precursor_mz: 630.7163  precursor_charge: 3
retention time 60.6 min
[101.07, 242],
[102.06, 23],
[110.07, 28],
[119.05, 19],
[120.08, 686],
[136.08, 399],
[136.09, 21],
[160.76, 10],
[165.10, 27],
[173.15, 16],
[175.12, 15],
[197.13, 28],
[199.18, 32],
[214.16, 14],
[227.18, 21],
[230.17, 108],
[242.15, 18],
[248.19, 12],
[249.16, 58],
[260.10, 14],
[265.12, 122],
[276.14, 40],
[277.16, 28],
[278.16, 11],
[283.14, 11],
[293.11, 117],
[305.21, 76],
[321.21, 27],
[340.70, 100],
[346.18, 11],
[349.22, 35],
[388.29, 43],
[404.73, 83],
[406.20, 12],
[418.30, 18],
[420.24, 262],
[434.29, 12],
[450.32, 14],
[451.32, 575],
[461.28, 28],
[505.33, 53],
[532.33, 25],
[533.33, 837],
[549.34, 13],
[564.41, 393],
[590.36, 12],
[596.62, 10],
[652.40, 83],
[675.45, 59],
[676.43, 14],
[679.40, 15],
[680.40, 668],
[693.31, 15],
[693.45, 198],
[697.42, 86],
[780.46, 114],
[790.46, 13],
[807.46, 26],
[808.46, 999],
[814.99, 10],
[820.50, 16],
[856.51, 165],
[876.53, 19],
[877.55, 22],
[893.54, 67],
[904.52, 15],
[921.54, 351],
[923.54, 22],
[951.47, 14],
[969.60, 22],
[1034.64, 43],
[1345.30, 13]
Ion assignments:
| m/z | ion |
|---|---|
| 101.07 | imm(Q) |
| 102.06 | imm(E) |
| 120.08 | imm(F) |
| 136.08 | imm(Y) |
| 199.18 | internal-LI-CO |
| 214.16 | internal-QL-CO |
| 227.18 | internal-LI |
| 242.15 | internal-QL |
| 249.16 | internal-IY-CO |
| 265.12 | internal-YE-CO |
| 276.14 | internal-FQ |
| 277.16 | internal-IY |
| 293.11 | internal-YE |
| 305.21 | whole tag |
| 406.20 | internal-IYE |
| 420.24 | b1 |
| 434.29 | y1-NH3 |
| 451.32 | y1 |
| 505.33 | a2 |
| 533.33 | b2 |
| 564.41 | y2 |
| 652.40 | a3 |
| 676.43 | y3-NH3 |
| 679.40 | y8++ |
| 680.40 | b3 |
| 693.45 | y3 |
| 780.46 | a4 |
| 808.46 | b4 |
| 856.51 | y4 |
| 893.54 | a5 |
| 904.52 | b5-NH3 |
| 921.54 | b5 |
| 969.60 | y5 |
Peptide: [TMTpro]-DLFQLIYELK[TMTpro]
How sure: secure
Modifications: a TMTpro tag on the N-terminus and a TMTpro tag on K10; Calculated mass: 1889.1159 Da; Precursor error: +5.9 ppm; Share of listed intensity explained: 86%; Bonds covered: 9 of 9; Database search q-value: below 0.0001; Protein match: Disabled homolog 1 (Dab1, P97318); Protein positions: 156-165; Precursor neutral mass: 1889.127 Da; Order not shown by the fragments: none

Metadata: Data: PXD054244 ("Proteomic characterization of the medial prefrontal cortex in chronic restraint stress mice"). Species of origin: Mus musculus. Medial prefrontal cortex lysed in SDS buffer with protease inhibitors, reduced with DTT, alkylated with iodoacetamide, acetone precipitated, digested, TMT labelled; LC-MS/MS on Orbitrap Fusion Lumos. Recorded for this sample: material: medial prefrontal cortex. The digestion used trypsin. Data were collected on Orbitrap Fusion Lumos.